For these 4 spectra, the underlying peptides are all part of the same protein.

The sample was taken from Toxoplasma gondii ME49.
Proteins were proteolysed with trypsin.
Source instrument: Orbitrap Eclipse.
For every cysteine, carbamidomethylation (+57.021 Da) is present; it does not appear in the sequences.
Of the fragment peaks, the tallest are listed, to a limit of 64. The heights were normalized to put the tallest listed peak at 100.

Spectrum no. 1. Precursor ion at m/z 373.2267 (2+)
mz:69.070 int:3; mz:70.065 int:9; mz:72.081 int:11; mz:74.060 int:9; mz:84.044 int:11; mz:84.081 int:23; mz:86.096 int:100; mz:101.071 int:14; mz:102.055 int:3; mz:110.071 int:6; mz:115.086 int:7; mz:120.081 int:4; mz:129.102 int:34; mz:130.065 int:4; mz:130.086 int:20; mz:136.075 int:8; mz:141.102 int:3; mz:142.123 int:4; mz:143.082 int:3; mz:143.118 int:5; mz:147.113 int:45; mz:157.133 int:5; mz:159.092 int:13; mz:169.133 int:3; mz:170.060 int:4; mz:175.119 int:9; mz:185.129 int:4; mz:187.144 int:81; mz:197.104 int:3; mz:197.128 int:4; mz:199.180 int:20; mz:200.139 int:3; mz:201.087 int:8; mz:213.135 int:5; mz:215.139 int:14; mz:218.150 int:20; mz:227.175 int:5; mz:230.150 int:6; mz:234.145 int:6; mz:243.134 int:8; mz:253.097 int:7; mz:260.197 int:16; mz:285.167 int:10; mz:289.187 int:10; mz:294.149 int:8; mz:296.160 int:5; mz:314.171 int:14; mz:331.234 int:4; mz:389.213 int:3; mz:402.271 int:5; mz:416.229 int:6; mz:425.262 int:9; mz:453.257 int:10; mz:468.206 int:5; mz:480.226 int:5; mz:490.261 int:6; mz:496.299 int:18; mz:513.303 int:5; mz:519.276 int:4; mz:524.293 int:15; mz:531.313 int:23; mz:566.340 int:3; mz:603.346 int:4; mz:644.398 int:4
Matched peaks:
* 147.113 = y1
* 218.150 = y2
* 289.187 = y3
* 402.271 = y4
* 531.313 = y5
* 644.398 = y6
* 215.139 = b2
* 129.102 = y1-H2O
* 130.086 = y1-NH3
* 200.139 = y2-H2O
* 513.303 = y5-H2O
* 197.128 = b2-H2O
* 74.060 = a1
* 187.144 = a2
* 115.086 = int AA-CO
* 143.082 = int AA
* 157.133 = int LA-CO
* 185.129 = int LA
* 243.134 = int IE
* 296.160 = int ELA-H2O
* 314.171 = int ELA
* 84.044 = imm E-H2O
* 84.081 = imm K-NH3
* 86.096 = imm L/I
* 102.055 = imm E
ID: TIELAAK (prob. 99%)

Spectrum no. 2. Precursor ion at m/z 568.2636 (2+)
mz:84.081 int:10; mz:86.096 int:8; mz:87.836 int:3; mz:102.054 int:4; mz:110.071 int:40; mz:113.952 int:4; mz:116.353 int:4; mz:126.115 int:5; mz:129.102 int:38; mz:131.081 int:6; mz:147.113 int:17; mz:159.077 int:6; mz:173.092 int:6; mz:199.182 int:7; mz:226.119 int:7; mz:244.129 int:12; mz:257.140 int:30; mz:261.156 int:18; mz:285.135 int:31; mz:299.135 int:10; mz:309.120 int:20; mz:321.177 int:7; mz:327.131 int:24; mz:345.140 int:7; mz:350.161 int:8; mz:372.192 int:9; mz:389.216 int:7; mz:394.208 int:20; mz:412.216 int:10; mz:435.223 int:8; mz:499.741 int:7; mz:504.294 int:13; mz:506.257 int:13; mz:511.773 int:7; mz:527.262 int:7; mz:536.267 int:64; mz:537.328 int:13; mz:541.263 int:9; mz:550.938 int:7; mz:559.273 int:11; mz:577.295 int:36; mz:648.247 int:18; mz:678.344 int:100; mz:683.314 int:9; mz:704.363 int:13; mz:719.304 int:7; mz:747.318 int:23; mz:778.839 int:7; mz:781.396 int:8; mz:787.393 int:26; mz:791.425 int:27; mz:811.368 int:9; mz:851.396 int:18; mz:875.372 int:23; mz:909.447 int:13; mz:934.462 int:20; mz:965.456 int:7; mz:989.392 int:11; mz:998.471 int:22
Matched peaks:
* 147.113 = y1
* 261.156 = y2
* 389.216 = y3
* 704.363 = y6
* 851.396 = y7
* 998.471 = y8
* 499.741 = y8++
* 285.135 = b2
* 648.247 = b5
* 747.318 = b6
* 875.372 = b7
* 129.102 = y1-H2O
* 244.129 = y2-NH3
* 372.192 = y3-NH3
* 787.393 = y7-CH4SO
* 934.462 = y8-CH4SO
* 683.314 = b6-CH4SO
* 257.140 = a2
* 536.267 = precursor-CH4SO++
* 84.081 = imm K-NH3
* 102.054 = imm E
* 110.071 = imm H
ID: HFM(ox)SEVQNK (prob. 99%)
Further peaks fit a co-eluting peptide: EGGTITAANSSK, 2+, precursor 568.28. Ions: y3 321.177, b4 345.140, y4 435.223, y5 506.257, b6 559.273, y6 577.295, y7 678.344, y8 791.425

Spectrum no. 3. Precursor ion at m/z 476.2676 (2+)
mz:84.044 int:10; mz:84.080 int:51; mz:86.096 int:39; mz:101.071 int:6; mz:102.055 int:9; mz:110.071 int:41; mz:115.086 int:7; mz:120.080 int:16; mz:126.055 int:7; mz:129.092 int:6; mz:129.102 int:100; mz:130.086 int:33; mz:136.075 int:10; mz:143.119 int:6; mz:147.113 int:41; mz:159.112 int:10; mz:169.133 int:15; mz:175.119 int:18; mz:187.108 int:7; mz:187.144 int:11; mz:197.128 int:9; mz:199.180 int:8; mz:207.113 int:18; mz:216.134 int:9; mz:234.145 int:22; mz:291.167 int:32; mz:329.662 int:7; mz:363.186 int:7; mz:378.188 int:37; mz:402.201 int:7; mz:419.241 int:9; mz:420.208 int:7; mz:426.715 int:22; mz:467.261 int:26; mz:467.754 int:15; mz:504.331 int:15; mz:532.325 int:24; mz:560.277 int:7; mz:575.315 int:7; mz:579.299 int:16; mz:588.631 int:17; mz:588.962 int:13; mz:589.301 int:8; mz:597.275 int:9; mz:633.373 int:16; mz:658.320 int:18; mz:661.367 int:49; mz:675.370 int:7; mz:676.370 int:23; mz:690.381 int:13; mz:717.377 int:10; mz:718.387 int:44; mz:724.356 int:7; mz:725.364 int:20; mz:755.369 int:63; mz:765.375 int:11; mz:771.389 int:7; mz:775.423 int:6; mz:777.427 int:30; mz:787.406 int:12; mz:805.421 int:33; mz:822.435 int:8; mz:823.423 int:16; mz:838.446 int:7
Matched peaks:
* 147.113 = y1
* 234.145 = y2
* 291.167 = y3
* 420.208 = y4
* 419.241 = b3
* 532.325 = b4
* 661.367 = b5
* 718.387 = b6
* 805.421 = b7
* 129.102 = y1-H2O
* 130.086 = y1-NH3
* 216.134 = y2-H2O
* 402.201 = y4-H2O
* 787.406 = b7-H2O
* 504.331 = a4
* 633.373 = a5
* 777.427 = a7
* 467.261 = precursor-H2O++
* 467.754 = precursor-NH3++
* 84.044 = imm E-H2O
* 84.080 = imm K-NH3
* 86.096 = imm L/I
* 102.055 = imm E
* 136.075 = imm Y
ID: RYVIEGSK (prob. 99%)

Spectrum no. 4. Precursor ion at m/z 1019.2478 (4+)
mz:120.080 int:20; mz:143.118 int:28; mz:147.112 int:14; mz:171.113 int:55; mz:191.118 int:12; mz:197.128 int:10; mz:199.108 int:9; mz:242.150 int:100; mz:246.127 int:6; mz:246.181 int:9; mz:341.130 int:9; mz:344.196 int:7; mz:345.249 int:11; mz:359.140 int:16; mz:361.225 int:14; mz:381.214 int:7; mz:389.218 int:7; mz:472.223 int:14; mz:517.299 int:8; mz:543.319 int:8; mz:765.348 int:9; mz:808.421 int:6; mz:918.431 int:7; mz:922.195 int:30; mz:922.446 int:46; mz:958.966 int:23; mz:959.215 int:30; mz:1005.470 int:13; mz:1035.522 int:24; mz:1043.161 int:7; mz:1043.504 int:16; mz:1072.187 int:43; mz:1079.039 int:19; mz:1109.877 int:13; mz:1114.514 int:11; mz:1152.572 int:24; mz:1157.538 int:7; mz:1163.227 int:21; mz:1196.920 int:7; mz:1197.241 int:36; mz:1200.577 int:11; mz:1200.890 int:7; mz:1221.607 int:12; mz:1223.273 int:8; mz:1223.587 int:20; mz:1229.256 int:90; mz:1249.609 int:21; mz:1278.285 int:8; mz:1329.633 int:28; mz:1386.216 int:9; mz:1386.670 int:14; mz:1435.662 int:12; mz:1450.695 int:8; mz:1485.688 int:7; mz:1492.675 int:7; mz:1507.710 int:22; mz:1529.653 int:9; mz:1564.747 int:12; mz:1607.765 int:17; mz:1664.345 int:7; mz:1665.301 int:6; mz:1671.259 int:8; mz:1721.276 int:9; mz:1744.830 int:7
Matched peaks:
* 147.112 = y1
* 246.181 = y2
* 345.249 = y3
* 517.299 = y5
* 543.319 = y10++
* 808.421 = y15++
* 1035.522 = y19++
* 1079.039 = y20++
* 1152.572 = y21++
* 1249.609 = y23++
* 1329.633 = y24++
* 1450.695 = y26++
* 1507.710 = y27++
* 1005.470 = y27+++
* 1043.161 = y28+++
* 1607.765 = y29++
* 1072.187 = y29+++
* 1109.877 = y30+++
* 1163.227 = y31+++
* 1229.256 = y33+++
* 1278.285 = y34+++
* 958.966 = y34++++
* 171.113 = b2
* 242.150 = b3
* 389.218 = b4
* 143.118 = a2
* 361.225 = a4
* 197.128 = int PV
* 199.108 = int PT
* 341.130 = int PTC-H2O
* 359.140 = int PTC
* 472.223 = int PTCI
* 120.080 = imm F
* 959.215 = y34++++ isotope
* 1043.504 = y28+++ isotope
ID: GIAFPTCISINEICGHFSPVEENAETDRVLAEGDVVK (prob. 99%)

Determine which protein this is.
Proliferation-associated protein 2G4, putative (TGME49_279390, S8GGC0).

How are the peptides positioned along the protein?
GIAFPTCISINEICGHFSPVEENAETDRVLAEGDVVK (138-174), TIELAAK (248-254), RYVIEGSK (271-278), HFMSEVQNK (343-351).

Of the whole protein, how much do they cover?
61/462 residues (13%).